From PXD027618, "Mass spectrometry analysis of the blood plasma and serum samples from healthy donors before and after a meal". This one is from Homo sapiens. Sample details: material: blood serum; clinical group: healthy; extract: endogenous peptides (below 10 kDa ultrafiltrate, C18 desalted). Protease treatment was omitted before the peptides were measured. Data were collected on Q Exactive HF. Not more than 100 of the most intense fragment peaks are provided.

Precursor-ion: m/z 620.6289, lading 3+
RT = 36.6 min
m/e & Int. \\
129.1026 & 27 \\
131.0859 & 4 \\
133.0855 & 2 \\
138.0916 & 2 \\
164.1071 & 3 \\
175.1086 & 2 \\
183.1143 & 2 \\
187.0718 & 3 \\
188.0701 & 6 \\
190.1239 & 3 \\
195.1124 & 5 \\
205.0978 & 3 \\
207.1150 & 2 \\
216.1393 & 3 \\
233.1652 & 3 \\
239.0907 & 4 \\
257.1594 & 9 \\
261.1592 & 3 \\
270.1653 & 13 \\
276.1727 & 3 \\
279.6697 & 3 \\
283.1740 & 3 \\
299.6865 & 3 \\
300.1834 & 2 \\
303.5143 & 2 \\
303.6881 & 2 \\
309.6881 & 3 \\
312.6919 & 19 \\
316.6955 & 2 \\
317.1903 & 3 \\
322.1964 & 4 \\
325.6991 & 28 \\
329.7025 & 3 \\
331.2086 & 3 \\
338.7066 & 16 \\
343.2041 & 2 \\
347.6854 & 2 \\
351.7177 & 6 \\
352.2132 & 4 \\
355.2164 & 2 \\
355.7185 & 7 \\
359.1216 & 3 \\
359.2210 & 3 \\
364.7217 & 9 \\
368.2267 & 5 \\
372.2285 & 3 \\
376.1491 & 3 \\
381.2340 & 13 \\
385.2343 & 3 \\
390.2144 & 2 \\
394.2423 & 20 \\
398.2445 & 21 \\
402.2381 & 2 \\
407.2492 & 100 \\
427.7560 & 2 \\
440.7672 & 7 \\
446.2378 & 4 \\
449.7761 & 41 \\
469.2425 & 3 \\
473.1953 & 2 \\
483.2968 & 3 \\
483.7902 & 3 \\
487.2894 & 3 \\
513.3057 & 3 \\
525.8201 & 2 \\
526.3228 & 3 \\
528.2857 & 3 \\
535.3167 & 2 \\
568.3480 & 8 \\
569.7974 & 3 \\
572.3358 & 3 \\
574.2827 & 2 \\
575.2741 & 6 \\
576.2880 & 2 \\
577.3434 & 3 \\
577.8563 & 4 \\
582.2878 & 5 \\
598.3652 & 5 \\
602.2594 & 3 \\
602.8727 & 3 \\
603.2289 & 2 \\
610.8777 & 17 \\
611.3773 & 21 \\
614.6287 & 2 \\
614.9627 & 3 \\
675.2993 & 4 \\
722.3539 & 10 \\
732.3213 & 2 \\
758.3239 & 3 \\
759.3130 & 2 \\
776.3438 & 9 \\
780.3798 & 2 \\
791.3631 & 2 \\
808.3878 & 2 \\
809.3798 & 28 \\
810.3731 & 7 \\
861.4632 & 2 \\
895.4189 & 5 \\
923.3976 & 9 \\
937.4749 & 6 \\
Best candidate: DMRNSATFKSFEDRVG [high]
Chemical formula: C78H122N24O27S
Error: +0.9 ppm
Matched intensity: 16%
Bond coverage: 10 of 15
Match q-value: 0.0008
Source protein: Tumor protein D54 (TPD52L2, O43399)
Location: 157-172
Species: Homo sapiens
Precursor neutral mass: 1858.865 Da
Stretches of unproven order: M2-A6, V15-G16
Matched peaks: 175.1086 y2; 331.2086 y3; 446.2378 y4; 575.2741 y5; 722.3539 y6; 809.3798 y7; 937.4749 y8; 469.2425 y8++; 582.2878 y15+++; 675.2993 b6; 776.3438 b7; 923.3976 b8; 791.3631 y7-H2O; 758.3239 b7-H2O; 759.3130 b7-NH3; 895.4189 a8; 614.6287 parent-H2O+++; 614.9627 parent-NH3+++